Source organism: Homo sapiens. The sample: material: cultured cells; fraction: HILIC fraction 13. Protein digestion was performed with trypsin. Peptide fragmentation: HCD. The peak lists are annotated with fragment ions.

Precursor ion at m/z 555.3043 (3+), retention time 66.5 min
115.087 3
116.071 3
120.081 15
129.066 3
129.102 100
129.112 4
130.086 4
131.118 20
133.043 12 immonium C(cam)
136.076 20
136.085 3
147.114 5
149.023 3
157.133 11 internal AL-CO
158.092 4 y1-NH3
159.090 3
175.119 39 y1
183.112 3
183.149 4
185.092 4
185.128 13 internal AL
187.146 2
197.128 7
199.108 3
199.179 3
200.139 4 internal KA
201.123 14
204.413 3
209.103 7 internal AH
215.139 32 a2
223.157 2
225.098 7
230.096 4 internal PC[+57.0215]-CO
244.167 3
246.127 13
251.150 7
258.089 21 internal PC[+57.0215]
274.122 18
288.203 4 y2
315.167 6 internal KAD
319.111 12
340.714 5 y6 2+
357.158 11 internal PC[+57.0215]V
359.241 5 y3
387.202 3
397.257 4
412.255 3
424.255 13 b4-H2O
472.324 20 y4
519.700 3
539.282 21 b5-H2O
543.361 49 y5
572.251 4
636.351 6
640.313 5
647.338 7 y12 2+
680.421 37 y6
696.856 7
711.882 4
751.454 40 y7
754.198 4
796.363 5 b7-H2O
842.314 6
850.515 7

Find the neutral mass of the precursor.
The calculation (m/z − 1.00728) × 3 returns 1662.891 Da.

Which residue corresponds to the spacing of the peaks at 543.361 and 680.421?
gap=137.060; residue=histidine (H); residue mass=137.059

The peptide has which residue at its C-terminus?
Arginine, R.

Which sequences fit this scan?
{"ELKADPC[+57.0215]VAHALALR": "almost certain"}

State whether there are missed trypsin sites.
1 in total, after K3.

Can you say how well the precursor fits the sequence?
By calculation the m/z is 555.3031, which means an error of +2.1 ppm.

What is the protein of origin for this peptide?
Leukocyte receptor cluster member 8 (LENG8, Q96PV6), residues 689 to 703.